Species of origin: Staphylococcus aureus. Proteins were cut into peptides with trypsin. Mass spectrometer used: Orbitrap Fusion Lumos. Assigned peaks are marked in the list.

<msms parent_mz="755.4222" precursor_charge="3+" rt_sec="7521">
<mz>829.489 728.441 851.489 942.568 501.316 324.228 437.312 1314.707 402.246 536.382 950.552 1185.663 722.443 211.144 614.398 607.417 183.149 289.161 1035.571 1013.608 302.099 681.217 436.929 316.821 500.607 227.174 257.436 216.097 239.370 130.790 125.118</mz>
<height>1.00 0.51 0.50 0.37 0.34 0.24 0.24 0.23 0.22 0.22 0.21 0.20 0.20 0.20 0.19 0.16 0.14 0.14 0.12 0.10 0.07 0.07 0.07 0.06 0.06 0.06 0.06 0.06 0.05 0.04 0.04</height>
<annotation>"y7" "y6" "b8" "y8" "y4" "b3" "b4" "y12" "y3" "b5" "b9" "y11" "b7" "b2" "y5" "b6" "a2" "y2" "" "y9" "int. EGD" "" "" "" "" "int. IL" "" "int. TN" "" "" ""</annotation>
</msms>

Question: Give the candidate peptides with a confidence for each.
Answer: PILIVADEVEGDALTNIVLNR
Probability correct: 99%
Close rivals: -